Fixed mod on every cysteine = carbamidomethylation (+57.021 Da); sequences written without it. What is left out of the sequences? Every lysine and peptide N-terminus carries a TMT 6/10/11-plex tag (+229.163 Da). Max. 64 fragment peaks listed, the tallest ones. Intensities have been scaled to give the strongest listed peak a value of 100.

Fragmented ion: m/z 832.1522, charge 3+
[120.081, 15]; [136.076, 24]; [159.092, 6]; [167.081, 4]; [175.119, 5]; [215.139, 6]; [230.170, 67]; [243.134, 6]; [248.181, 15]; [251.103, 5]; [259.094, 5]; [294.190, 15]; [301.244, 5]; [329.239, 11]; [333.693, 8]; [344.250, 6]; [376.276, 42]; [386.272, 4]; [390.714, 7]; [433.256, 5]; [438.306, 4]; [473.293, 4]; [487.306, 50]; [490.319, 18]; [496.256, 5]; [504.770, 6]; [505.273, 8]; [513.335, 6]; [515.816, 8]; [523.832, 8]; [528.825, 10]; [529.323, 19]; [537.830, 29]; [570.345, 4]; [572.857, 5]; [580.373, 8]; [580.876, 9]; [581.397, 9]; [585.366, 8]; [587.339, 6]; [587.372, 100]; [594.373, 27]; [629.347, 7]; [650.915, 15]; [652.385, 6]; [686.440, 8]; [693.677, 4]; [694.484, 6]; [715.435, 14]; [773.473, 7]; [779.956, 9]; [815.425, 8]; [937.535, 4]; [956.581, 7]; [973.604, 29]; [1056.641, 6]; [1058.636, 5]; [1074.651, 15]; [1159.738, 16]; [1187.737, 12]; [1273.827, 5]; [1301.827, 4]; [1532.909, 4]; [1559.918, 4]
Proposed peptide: RIVLFDTLLEEYSVPNK
Estimated confidence: 0.99
Other contenders: none
Mods: only the fixed ones; Chemical formula: C110[13C]8H190N24[15N]2O32; Error: +4.0 ppm; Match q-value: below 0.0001; From protein: CAAX prenyl protease 1 homolog (Zmpste24, Q80W54); Location: 276-292; Species: Mus musculus; Residues whose order the peaks leave open: I2-D6
Matched peaks:
y3	587.372
cleaved tag	230.170
b6²⁺	487.306
y1	376.276
b6	973.604
b7²⁺	537.830
b8²⁺	594.373
Y immonium	136.076
y2	490.319
a8	1159.738
b9²⁺	650.915
F immonium	120.081
b7	1074.651
y3²⁺	294.190
b10²⁺	715.435
b8	1187.737
b7-H2O²⁺	528.825
b3-NH3	581.397
b11²⁺	779.956
b8-H2O²⁺	585.366
y4	686.440
b6-NH3	956.581
y5	773.473
int. TL	215.139
b7-H2O	1056.641
int. LE	243.134
b4-NH3	694.484
int. YS	251.103
int. EE	259.094
y2-NH3	473.293
b1	386.272
y3-NH3	570.345

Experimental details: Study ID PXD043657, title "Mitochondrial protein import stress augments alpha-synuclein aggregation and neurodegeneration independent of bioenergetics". Taxonomy: Mus musculus. Experimental condition: material: spinal cord, Triton X-100 insoluble fraction; extract: 0.5% Triton X-100 insoluble fraction. Digestion was done with trypsin. MS/MS acquired on Orbitrap Fusion Lumos.